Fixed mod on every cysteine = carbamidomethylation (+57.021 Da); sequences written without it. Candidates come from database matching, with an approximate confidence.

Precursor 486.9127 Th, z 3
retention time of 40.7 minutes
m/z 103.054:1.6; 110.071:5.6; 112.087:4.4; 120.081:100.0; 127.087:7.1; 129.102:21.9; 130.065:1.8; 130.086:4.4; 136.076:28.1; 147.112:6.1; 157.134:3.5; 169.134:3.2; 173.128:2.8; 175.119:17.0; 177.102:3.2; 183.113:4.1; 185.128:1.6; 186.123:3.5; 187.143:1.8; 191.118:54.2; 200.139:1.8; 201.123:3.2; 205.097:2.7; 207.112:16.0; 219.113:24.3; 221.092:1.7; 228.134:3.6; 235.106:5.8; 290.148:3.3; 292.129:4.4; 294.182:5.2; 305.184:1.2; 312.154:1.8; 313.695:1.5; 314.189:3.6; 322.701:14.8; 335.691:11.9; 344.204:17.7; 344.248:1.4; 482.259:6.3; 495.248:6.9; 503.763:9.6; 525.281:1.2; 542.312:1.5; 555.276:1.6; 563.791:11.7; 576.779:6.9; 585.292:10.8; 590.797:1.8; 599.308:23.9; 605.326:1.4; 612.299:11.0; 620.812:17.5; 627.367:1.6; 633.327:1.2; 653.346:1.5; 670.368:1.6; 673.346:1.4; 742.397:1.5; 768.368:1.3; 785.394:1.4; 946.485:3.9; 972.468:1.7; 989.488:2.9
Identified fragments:
| m/z | ion |
|---|---|
| 175.12 | y1 +R |
| 344.20 | y5++ |
| 503.76 | y8++ +GFD |
| 585.29 | y9++ +Y |
| 620.81 | y10++ +A |
| 219.11 | b2 +AF |
| 290.15 | b3 +A |
| 542.31 | y4-NH3 |
| 670.37 | y5-NH3 |
| 335.69 | y5-NH3++ |
| 785.39 | y6-NH3 |
| 989.49 | y8-NH3 |
| 495.25 | y8-NH3++ |
| 576.78 | y9-NH3++ |
| 612.30 | y10-NH3++ |
| 191.12 | a2 |
| 177.10 | internal GF-CO |
| 205.10 | internal GF |
| 207.11 | internal AY-CO |
| 221.09 | internal YG |
| 235.11 | internal AY |
| 292.13 | internal AYG |
| 112.09 | imm. R-NH3 |
| 120.08 | imm. F |
| 136.08 | imm. Y |
Call: AFAYGFDQGK[Carbamyl]RR
Confidence in the match: 0.35
Next best: none
Precursor neutral mass: 1457.716 Da

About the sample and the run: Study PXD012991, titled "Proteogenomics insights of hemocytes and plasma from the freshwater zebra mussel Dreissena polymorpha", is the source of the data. The sample comes from Dreissena polymorpha. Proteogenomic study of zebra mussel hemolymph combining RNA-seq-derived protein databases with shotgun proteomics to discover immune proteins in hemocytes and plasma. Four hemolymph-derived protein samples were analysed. Proteins were cut into peptides with trypsin. The data come from Q Exactive.